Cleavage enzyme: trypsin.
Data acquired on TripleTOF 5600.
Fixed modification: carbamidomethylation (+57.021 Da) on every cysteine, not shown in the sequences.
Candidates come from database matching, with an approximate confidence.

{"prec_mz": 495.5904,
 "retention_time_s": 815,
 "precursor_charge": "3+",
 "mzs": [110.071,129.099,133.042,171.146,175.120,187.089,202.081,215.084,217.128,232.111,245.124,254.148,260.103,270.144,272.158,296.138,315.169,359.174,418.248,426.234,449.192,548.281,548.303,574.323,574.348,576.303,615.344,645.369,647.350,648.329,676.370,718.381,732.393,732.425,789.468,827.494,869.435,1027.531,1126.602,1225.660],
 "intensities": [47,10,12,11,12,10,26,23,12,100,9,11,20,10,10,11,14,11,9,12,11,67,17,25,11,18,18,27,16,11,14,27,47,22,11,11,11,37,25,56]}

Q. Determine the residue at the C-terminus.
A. Arginine (R)

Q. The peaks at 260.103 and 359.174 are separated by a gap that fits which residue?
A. Gap 99.071: valine (V), residue mass 99.068.

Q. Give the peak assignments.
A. 175.12 = y(1) +R, 418.25 = y(4) +TAA, 574.32 = y(6) +GV, 645.37 = y(7) +A, 732.39 = y(8) +S, 1027.53 = y(11) +SAH, 1126.60 = y(12) +V, 1225.66 = y(13) +V, 260.10 = b(2) +CV, 359.17 = b(3) +V, 426.23 = y(9)-H2O^2, 133.04 = a(1), 232.11 = a(2), 296.14 = SAH internal, 315.17 = SAGV internal, 110.07 = immonium H

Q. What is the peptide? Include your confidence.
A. CVVVSAHSAGVTAAR - confident

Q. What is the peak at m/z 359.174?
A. m/z 359.174 is due to b(3), that is, the first 3 residues (CVV), charge 1+.